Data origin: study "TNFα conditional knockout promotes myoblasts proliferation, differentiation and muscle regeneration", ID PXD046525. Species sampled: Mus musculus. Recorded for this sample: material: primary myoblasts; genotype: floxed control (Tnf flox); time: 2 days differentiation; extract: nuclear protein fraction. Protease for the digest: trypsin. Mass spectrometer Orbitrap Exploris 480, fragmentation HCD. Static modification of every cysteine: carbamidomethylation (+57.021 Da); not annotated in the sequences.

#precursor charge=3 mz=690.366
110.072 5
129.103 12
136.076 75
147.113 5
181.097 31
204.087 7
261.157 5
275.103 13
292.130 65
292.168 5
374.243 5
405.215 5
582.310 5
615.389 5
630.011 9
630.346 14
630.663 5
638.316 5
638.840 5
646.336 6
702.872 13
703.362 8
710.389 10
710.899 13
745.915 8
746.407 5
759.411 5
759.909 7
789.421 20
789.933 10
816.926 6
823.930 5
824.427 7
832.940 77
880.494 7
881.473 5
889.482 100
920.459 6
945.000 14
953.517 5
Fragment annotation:
- y1 +K, 147.11
- y2 +N, 261.16
- y3 +I, 374.24
- y5 +LQ, 615.39
- y12 2+, 710.39
- y13 2+ +A, 745.92
- y14 2+ +S, 789.42
- y15 2+ +S, 832.94
- y16 2+ +I, 889.48
- y17 2+ +Q, 953.52
- b2 +YQ, 292.13
- b3 +I, 405.22
- y1-H2O, 129.10
- y15-H2O 2+, 823.93
- y15-NH3 2+, 824.43
- y17-NH3 2+, 945.00
- b2-NH3, 275.10
- H immonium, 110.07
- Y immonium, 136.08
Call: YQISSAPGREEHVLQINK, very strong, 99%
PTMs: none | Chemical formula: C90H145N27O29 | Explained intensity: 71% | Bond coverage: 10 of 17 | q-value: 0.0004 | Protein match: Immunoglobulin-like and fibronectin type III domain-containing protein 1 (Igfn1, Q3KNY0) | Position in protein: 233-250 | Organism: Mus musculus